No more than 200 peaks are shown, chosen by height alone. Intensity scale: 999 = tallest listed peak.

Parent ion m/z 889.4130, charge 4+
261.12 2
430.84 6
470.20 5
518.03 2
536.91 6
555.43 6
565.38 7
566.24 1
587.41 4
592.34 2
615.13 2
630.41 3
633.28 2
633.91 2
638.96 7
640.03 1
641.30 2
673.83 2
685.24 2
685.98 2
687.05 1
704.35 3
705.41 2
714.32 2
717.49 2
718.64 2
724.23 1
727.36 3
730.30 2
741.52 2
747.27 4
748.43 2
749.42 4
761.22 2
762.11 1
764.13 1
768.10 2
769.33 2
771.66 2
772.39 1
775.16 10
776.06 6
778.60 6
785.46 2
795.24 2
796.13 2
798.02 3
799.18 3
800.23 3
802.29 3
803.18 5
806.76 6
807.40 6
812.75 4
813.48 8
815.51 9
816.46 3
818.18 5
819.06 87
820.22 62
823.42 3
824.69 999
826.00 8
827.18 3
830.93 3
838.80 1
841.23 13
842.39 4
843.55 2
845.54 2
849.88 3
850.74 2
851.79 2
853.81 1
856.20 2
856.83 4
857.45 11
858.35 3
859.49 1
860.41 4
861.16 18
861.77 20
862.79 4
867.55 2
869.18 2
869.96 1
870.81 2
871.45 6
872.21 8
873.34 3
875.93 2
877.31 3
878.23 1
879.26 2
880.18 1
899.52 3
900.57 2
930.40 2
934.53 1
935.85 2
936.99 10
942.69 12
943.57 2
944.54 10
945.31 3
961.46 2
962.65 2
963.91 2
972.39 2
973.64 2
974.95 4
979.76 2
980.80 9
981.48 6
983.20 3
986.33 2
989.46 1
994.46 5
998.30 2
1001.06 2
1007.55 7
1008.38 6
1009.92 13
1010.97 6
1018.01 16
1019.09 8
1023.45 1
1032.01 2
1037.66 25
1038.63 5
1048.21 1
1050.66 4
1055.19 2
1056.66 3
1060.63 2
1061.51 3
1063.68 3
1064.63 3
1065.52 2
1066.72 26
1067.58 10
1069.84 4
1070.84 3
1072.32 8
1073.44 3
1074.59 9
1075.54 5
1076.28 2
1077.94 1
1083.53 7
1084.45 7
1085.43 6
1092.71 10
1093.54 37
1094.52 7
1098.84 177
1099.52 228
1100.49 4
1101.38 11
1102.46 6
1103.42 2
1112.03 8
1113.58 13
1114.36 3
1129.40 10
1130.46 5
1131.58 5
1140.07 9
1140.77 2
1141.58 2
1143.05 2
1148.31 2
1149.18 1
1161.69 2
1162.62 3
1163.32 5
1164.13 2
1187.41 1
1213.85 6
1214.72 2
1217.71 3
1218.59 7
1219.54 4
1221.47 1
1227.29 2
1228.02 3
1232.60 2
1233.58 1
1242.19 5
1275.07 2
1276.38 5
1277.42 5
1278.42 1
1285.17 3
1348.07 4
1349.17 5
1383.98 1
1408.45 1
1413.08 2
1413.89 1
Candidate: LFPSGLDQKDMHGDSEYNIMFGPDIC[+57.0215]GPGTKK (90%)
Modified residues: carbamidomethylation on C26
Order taken from the database: L1-F2, G5-D10, M11-H12, G13-K32
Matched peaks:
819.06  y22+++
1037.66  y28+++
1066.72  y29+++
1093.54  y20++
1098.84  y30+++

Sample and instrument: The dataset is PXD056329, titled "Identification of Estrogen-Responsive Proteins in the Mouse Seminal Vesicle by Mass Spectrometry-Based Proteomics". organism=Mus musculus. enzyme=trypsin. The measurements were made on LTQ Orbitrap Velos. Fragment tolerance: 0.5 m/z.